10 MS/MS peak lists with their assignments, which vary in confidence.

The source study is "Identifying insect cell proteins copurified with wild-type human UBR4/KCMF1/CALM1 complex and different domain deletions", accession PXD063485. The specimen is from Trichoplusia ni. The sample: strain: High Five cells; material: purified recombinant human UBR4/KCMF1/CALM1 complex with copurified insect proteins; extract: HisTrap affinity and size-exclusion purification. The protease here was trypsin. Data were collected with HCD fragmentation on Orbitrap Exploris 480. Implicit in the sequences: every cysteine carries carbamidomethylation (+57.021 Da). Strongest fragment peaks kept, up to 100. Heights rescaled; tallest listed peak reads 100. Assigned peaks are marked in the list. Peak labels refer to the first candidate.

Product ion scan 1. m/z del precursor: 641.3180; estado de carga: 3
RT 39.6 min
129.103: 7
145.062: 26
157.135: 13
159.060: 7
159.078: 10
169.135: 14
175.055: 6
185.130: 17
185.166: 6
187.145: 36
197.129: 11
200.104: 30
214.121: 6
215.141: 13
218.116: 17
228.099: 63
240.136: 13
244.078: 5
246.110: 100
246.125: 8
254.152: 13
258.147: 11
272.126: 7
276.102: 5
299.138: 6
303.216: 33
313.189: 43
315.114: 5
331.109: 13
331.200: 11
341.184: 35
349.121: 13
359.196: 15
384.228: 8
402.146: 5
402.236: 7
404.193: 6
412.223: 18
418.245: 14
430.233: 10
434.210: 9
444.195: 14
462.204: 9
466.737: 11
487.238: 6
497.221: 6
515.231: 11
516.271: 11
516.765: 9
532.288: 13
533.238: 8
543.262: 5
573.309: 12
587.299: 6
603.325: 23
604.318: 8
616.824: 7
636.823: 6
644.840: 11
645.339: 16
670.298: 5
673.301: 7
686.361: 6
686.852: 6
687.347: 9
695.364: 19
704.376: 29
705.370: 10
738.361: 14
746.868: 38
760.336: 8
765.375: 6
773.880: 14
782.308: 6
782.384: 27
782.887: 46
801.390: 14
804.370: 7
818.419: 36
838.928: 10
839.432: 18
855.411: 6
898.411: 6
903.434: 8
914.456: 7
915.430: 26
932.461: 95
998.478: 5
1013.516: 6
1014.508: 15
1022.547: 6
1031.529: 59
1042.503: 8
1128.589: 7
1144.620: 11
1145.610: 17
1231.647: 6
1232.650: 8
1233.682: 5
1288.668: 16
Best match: no peptide assigned

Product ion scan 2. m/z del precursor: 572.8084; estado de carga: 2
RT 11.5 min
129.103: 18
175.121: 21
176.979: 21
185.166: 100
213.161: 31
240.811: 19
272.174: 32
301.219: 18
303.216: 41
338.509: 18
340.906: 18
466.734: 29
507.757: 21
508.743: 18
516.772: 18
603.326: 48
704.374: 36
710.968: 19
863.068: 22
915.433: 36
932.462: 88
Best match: no peptide assigned

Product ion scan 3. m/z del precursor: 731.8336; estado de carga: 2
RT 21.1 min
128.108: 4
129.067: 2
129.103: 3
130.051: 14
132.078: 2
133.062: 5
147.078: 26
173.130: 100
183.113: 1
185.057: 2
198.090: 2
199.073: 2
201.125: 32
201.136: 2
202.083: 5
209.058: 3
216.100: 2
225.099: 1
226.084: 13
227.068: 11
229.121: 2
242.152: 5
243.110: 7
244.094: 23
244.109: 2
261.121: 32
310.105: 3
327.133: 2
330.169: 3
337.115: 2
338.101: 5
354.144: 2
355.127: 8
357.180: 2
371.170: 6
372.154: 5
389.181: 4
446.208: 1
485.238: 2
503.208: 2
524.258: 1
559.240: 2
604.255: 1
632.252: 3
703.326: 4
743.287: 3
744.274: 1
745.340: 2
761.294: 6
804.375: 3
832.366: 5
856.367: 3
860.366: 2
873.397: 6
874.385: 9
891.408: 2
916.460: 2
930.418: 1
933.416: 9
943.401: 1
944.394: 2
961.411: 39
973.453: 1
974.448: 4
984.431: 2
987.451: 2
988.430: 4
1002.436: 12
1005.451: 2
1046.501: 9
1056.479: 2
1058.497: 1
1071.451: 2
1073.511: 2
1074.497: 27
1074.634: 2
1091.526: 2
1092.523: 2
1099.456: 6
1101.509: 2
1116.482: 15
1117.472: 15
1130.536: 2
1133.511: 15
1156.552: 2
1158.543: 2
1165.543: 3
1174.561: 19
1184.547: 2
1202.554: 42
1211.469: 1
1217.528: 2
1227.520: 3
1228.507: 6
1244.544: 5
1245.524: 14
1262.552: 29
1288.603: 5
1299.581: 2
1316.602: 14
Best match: no confident match

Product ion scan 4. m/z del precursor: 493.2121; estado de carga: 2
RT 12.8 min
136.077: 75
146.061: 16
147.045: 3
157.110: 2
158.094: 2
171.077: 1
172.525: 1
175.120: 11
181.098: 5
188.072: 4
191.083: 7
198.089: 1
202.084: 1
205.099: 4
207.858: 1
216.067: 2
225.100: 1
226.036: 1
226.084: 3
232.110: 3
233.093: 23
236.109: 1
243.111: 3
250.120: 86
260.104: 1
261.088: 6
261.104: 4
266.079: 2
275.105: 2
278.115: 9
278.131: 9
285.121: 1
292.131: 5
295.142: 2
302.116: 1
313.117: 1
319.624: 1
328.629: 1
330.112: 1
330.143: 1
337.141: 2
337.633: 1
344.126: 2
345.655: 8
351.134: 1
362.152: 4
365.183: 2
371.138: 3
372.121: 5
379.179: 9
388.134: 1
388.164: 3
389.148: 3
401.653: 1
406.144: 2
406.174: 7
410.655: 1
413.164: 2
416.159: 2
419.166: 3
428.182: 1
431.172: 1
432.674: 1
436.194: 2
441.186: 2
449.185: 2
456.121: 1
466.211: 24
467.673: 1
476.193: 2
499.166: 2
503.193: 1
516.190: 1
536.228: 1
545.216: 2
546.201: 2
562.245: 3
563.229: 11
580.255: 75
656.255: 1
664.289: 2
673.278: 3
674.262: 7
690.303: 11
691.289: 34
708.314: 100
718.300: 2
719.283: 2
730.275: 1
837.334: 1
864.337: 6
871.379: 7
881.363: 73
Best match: no confident match

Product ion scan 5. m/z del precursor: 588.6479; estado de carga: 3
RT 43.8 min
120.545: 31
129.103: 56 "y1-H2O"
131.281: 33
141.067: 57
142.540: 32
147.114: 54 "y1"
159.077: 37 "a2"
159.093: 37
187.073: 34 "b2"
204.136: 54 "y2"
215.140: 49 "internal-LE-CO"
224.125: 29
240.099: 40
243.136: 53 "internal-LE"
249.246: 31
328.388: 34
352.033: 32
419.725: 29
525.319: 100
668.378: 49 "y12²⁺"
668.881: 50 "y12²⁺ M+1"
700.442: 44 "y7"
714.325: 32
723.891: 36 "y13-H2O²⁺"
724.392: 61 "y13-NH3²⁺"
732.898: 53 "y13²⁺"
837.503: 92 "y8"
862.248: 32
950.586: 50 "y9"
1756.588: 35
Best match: ADLEEQQLHLNVGLGK
Est. probability: 99%
Could also be: none close
Explained intensity: 57%

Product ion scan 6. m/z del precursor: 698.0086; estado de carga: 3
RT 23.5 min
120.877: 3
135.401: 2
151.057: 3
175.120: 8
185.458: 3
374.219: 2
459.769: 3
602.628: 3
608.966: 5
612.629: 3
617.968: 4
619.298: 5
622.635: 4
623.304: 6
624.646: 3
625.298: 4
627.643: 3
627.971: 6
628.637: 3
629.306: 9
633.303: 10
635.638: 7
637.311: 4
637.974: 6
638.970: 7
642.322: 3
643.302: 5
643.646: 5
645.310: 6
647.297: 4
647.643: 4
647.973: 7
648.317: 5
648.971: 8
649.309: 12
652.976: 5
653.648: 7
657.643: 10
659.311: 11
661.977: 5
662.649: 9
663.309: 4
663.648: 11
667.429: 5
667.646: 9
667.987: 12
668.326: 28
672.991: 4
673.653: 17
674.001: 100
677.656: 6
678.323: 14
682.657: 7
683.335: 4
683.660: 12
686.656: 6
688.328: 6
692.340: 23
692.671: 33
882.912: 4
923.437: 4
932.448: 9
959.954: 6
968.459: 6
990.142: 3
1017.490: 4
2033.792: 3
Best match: unknown

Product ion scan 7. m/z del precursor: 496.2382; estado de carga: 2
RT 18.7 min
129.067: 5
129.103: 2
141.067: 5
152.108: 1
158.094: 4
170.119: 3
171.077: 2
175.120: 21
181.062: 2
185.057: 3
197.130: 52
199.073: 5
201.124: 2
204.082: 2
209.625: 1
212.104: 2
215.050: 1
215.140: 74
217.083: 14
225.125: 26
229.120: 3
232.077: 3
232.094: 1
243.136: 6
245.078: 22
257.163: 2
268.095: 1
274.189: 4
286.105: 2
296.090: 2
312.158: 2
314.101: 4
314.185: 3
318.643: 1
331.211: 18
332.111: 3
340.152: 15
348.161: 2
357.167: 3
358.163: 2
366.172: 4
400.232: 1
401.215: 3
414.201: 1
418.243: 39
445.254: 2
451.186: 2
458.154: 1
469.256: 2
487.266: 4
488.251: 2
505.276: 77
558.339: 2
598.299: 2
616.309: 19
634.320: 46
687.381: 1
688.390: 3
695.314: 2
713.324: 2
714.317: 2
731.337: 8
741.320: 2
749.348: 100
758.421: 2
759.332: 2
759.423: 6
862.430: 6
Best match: unassigned

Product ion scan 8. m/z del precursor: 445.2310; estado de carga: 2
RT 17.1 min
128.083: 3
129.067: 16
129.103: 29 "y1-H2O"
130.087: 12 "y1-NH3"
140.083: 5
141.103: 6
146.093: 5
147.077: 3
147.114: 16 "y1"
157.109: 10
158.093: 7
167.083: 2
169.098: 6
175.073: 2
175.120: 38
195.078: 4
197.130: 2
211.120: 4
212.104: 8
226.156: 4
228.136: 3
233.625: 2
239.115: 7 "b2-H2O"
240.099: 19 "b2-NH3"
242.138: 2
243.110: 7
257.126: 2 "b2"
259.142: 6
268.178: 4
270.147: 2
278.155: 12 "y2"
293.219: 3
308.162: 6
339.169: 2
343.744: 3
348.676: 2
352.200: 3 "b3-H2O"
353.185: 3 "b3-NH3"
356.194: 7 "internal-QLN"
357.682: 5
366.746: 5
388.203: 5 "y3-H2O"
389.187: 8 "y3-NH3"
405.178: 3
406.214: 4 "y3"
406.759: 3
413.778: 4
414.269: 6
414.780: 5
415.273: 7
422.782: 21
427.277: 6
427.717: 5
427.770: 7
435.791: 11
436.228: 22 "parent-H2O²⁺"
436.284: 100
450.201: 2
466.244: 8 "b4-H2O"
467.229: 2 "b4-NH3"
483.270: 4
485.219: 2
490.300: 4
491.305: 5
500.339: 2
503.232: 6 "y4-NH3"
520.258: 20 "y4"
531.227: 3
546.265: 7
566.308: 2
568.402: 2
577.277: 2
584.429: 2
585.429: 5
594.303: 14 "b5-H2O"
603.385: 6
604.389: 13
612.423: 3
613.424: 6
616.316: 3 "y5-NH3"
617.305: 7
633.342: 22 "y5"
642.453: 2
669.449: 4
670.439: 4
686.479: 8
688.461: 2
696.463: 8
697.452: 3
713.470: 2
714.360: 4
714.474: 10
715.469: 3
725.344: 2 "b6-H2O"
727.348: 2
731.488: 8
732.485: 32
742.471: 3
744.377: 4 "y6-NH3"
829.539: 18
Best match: QQLNQMK
Est. probability: 95%
Could also be: none close
Explained intensity: 30%

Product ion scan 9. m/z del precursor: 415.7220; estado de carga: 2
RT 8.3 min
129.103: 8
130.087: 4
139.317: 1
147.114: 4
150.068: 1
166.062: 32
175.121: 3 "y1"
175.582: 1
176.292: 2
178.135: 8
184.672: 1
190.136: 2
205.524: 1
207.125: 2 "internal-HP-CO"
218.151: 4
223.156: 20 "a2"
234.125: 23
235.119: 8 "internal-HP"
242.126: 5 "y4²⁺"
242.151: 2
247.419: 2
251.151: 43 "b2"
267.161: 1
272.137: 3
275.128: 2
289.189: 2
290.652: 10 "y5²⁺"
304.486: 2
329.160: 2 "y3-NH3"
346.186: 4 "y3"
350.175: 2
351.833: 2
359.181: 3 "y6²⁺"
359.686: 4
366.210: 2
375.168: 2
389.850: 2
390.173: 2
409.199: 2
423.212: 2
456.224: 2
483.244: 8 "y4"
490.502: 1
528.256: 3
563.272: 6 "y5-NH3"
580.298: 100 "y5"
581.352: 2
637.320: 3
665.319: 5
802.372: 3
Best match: LHPHNGR
Est. probability: 85%
Could also be: none close
Explained intensity: 60%

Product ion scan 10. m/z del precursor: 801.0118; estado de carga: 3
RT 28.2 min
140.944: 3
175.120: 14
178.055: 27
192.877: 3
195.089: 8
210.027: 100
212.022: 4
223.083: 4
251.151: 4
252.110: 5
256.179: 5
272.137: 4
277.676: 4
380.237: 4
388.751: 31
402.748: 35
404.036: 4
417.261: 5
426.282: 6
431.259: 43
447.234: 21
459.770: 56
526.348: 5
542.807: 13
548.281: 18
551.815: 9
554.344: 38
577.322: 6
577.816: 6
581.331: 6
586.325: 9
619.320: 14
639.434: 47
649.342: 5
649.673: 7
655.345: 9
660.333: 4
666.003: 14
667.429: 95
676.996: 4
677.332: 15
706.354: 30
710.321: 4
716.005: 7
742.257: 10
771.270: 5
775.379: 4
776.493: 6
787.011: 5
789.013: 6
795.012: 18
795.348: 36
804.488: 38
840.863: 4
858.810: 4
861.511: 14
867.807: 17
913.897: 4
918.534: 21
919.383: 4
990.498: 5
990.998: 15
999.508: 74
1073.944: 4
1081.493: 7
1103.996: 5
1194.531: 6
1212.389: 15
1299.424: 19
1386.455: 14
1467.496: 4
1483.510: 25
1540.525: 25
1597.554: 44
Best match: unknown